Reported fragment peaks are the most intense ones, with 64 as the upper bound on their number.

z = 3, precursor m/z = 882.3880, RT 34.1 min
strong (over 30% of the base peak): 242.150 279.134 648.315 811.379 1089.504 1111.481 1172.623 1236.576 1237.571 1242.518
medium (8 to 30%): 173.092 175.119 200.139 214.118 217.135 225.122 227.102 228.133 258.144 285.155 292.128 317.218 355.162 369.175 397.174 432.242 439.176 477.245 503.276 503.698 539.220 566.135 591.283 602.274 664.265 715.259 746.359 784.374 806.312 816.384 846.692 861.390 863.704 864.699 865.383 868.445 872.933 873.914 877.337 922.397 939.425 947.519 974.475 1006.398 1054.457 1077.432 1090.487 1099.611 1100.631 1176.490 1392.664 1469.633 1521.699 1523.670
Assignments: 317.22 = y3 +GLK, 477.25 = y4 +C[+57.0215], 591.28 = y5 +N, 648.32 = y6 +G, 811.38 = y7 +Y, 939.43 = y8 +Q, 1054.46 = y9 +D, 1111.48 = y10 +G, 1242.52 = y11 +M, 1469.63 = y13 +NL, 715.26 = b6, 1006.40 = b8 +YQ, 1077.43 = b9 +A, 1176.49 = b10 +V, 922.40 = y8-NH3, 173.09 = a2, 285.16 = AVN internal, 355.16 = PEQ internal, 806.31 = PEQC[+57.0215]YQ internal
Best hit: EAPEQC[+57.0215]YQAVNLMGDQYGNC[+57.0215]GLK - 0.99
Formula: C110H169N31O39S3
Theoretical neutral mass: 2644.1356 Da
Precursor error: +2.5 ppm
Cleavages seen: 13 of 22
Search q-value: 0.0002
Source protein: Disintegrin and metalloproteinase domain-containing protein 30 (ADAM30, A0A8U0N7Z4)
Location: 520-542

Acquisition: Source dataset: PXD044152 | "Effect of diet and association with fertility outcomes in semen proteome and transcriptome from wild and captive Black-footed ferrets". Derived from Mustela nigripes. Experimental condition: material: semen (pooled by diet group); method: C18 nanoLC 60 min, Orbitrap Exploris 480, data-dependent acquisition. Proteins were cut into peptides with trypsin.